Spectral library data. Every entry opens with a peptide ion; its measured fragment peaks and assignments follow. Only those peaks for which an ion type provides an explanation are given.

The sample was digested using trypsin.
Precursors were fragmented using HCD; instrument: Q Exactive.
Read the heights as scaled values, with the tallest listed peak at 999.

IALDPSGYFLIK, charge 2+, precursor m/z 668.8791
• 120.081 → 103 F immonium
• 129.102 → 82 y_1-H2O
• 130.086 → 41 y_1-NH3
• 136.076 → 87 Y immonium
• 147.113 → 104 y_1
• 157.134 → 568 a_2
• 185.129 → 999 b_2
• 201.123 → 90 internal-LD-CO
• 229.118 → 130 internal-LD
• 260.196 → 35 y_2
• 298.213 → 88 b_3
• 300.156 → 169 internal-ALD
• 373.281 → 39 y_3
• 405.175 → 30 internal-PSGY
• 413.240 → 204 b_4
• 462.763 → 521 y_8²⁺
• 520.275 → 25 y_9²⁺
• 520.349 → 56 y_4
• 552.245 → 43 internal-PSGYF
• 665.328 → 129 internal-PSGYFL
• 740.438 → 64 y_6
• 827.467 → 105 y_7
• 924.519 → 877 y_8
• 1039.546 → 326 y_9
• 1152.630 → 205 y_10
• 1223.666 → 99 y_11
Estimated confidence: 99%

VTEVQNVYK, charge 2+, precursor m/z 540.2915
• 84.045 → 62 E-H2O immonium
• 84.081 → 106 K-NH3 immonium
• 101.071 → 73 Q immonium
• 102.056 → 134 E immonium
• 129.103 → 143 y_1-H2O
• 130.087 → 79 y_1-NH3
• 136.076 → 32 Y immonium
• 147.113 → 194 y_1
• 173.129 → 999 a_2
• 183.113 → 458 b_2-H2O
• 186.123 → 25 internal-NV-CO
• 201.124 → 701 b_2
• 203.103 → 167 internal-TE-CO
• 211.108 → 23 internal-EV-H2O
• 213.087 → 78 internal-TE-H2O
• 214.118 → 62 internal-NV
• 228.135 → 29 internal-VQ
• 229.118 → 24 internal-EV
• 231.098 → 298 internal-TE
• 243.109 → 54 internal-QN
• 310.176 → 217 y_2
• 312.156 → 280 b_3-H2O
• 330.167 → 100 b_3
• 342.178 → 83 internal-VQN
• 409.245 → 87 y_3
• 441.244 → 54 internal-VQNV
• 471.219 → 69 internal-EVQN
• 481.753 → 82 y_8-H2O²⁺
• 490.753 → 70 y_8²⁺
• 505.239 → 29 internal-QNVY
• 506.264 → 22 y_4-NH3
• 523.288 → 201 y_4
• 531.282 → 66 parent-H2O²⁺
• 634.323 → 116 y_5-NH3
• 651.347 → 385 y_5
• 654.308 → 26 b_6-NH3
• 671.333 → 58 b_6
• 750.415 → 581 y_6
• 861.449 → 112 y_7-H2O
• 879.457 → 964 y_7
• 962.487 → 27 y_8-H2O
• 963.478 → 29 y_8-NH3
• 980.504 → 525 y_8
Estimated confidence: 99%